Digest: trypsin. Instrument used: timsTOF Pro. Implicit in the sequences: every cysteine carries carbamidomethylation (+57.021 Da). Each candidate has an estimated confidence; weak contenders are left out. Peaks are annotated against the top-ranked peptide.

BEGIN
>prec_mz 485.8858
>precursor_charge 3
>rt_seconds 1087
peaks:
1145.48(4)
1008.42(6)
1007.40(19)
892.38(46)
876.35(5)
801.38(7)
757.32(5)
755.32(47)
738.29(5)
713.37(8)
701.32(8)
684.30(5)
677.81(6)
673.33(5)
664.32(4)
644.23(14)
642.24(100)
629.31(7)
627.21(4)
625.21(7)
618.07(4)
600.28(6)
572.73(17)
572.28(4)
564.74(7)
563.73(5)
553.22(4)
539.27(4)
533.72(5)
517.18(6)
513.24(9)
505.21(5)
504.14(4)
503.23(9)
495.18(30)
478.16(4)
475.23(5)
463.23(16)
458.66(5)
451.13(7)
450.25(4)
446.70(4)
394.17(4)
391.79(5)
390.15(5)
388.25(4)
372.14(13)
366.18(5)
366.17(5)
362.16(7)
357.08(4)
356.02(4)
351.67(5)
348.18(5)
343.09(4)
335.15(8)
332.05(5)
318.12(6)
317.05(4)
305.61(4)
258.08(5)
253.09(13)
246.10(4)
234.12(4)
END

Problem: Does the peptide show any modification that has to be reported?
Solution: No.

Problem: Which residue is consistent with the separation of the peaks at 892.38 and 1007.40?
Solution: Here the gap is 115.02, a match for aspartate (D) with its residue mass of 115.03.

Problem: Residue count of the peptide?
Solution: It contains 11 residues.

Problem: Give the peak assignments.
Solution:
y2 +CR: 335.15
y3 +C: 495.18
y4 +F: 642.24
y5 +I: 755.32
y6 +H: 892.38
y6^2: 446.70
y7 +D: 1007.40
y8^2 +H: 572.73
y10^2 +PI: 677.81
b6: 701.32
y2-17: 318.12
y4-17: 625.21
y5-17: 738.29
y8-18^2: 563.73
a6: 673.33
int. PIHD: 463.23
int. IHDH: 503.23
int. DHIF: 513.24
int. PIHDH: 600.28
int. PIHDHI: 713.37

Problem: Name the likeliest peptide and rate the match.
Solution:
#1 TPIHDHIFCCR (secure)

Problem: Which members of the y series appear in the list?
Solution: y2, y3, y4, y5, y6, y7, y8 and y10.

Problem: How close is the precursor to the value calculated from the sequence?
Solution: Error -13.1 ppm vs. calculated m/z 485.8922.

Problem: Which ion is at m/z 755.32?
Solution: The ion y5 accounts for m/z 755.32: the last 5 residues (IFCCR), charge 1+.

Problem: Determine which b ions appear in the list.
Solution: b6.